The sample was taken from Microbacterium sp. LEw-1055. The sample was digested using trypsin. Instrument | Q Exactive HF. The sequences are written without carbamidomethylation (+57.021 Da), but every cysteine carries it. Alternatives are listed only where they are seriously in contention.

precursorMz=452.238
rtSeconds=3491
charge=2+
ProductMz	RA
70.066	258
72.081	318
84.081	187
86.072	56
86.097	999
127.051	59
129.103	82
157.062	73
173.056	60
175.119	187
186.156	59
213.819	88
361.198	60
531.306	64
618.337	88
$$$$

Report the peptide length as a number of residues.
Number of residues: 8.

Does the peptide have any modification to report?
No.

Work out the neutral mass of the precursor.
Taking the proton mass 1.00728 off the m/z and then multiplying by 2 gives 902.461 Da.

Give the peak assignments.
| m/z | ion |
|---|---|
| 175.119 | y1+ +R |
| 361.198 | y2+ +W |
| 531.306 | y4+ +AV |
| 618.337 | y5+ +S |
| 173.056 | b2+ +GD |
| 72.081 | immonium V |
| 86.097 | immonium L/I |

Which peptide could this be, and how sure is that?
GDLSAVWR [confident]

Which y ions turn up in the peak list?
y1, y2, y4 and y5.

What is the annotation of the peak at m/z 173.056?
The signal at m/z 173.056 is annotated b2+: the first 2 residues (GD), charge 1+.

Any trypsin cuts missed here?
Missed cleavages: none.

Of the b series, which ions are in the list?
b2.